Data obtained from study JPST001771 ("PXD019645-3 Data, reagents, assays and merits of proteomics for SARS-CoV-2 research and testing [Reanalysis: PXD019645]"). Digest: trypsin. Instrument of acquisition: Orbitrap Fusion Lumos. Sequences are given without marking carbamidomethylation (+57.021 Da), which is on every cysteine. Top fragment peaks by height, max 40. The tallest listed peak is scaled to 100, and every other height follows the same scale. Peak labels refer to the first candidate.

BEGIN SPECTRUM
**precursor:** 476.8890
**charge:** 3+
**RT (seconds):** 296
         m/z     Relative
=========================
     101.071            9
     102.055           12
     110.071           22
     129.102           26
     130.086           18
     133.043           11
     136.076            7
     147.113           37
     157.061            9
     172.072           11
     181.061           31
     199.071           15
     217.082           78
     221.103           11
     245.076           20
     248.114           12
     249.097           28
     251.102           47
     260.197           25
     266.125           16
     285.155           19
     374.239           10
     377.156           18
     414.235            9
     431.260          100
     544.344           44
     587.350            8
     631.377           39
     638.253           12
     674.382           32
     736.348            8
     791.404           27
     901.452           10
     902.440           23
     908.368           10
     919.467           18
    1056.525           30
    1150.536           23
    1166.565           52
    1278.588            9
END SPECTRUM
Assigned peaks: 101.071 Q immonium, 102.055 E immonium, 110.071 H immonium, 129.102 y1-H2O+, 130.086 y1-NH3+, 133.043 C(cam) immonium, 147.113 y1+, 172.072 internal GN, 217.082 a2+, 245.076 b2+, 260.197 y2+, 266.125 internal QH, 285.155 internal LGN, 374.239 y3+, 414.235 y4-NH3+, 431.260 y4+, 544.344 y5+, 631.377 y6+, 638.253 b5+, 791.404 y7+, 901.452 y8-H2O+, 902.440 y8-NH3+, 919.467 y8+, 1056.525 y9+, 1166.565 y10-H2O+
Candidate sequences:
- DEQHQCSLGNLK - secure
Mass error: -0.8 ppm
Explained intensity: 72%
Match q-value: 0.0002
Precursor neutral mass: 1427.645 Da
Order not shown by the fragments: D1-E2